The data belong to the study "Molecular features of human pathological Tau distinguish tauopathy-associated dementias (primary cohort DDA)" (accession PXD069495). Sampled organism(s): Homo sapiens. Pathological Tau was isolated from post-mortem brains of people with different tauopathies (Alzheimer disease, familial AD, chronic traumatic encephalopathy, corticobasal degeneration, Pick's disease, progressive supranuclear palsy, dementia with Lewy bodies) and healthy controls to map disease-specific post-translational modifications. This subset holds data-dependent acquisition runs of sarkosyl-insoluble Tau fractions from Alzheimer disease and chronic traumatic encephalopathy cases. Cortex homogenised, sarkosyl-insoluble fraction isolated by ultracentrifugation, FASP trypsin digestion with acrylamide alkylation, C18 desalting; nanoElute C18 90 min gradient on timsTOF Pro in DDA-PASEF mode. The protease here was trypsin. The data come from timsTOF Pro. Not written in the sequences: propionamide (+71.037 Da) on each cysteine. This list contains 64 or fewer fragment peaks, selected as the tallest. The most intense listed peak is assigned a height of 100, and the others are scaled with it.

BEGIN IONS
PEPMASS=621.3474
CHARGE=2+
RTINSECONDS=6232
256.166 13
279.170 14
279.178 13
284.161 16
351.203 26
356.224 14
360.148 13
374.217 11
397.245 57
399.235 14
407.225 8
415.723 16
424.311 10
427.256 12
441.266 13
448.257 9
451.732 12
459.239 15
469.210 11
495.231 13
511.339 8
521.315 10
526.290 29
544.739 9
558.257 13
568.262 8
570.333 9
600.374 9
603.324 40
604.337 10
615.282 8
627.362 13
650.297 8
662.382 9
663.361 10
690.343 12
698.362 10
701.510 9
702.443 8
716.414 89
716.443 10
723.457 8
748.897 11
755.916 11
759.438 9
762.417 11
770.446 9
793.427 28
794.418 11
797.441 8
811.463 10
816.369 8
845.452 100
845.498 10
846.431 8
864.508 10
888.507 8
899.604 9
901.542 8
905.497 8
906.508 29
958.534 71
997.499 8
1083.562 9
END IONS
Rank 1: (fo)-AALLELWELR
Conf.: low
Alternatives: -
Marked peaks:
603.324 → y4
716.414 → y5
845.452 → y6
958.534 → y7
284.161 → b3
397.245 → b4
526.290 → b5
399.235 → y3-H2O
256.166 → a3
427.256 → ALLE internal
558.257 → ELWE internal